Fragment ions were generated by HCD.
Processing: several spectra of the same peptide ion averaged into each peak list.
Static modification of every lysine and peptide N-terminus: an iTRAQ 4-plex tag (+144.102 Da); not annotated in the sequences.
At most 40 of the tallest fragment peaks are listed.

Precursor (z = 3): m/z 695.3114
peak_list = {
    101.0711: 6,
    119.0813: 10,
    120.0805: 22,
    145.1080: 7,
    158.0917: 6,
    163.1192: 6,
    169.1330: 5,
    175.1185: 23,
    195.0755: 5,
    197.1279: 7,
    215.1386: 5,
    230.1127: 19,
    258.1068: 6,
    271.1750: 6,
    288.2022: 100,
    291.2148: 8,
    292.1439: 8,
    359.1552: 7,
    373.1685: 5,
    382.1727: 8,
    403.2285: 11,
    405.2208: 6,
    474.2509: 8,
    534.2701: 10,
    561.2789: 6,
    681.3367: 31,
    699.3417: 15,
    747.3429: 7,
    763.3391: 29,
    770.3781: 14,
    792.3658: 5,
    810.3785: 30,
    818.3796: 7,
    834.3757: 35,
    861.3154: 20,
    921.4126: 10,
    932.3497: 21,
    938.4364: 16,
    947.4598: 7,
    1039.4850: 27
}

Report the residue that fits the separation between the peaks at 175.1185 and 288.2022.
gap=113.0837; residue=leucine or isoleucine (L/I); residue mass=113.0841

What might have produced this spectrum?
M[Oxidation]IS[Phospho]SSDAITQEFMDLR - 85%; or M[Oxidation]ISS[Phospho]SDAITQEFMDLR - 10%
The site of the modification is ambiguous.

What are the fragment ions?
175.1185 → y(1)
288.2022 → y(2)
403.2285 → y(3)
534.2701 → y(4)
681.3367 → y(5)
810.3785 → y(6)
938.4364 → y(7)
1039.4850 → y(8)
292.1439 → b(1)
861.3154 → b(6)
932.3497 → b(7)
158.0917 → y(1)-NH3
271.1750 → y(2)-NH3
792.3658 → y(6)-H2O
921.4126 → y(7)-NH3
474.2509 → b(3)-H3PO4
561.2789 → b(4)-H3PO4
763.3391 → b(6)-H3PO4
834.3757 → b(7)-H3PO4
947.4598 → b(8)-H3PO4
197.1279 → int(IT-H2O)
215.1386 → int(IT)
230.1127 → int(TQ)
258.1068 → int(QE)
359.1552 → int(TQE)
101.0711 → imm Q
120.0805 → imm F
145.1080 → tag ion

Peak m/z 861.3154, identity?
You are looking at b(6) at m/z 861.3154, which corresponds to the first 6 residues (MISSSD), charge 1+.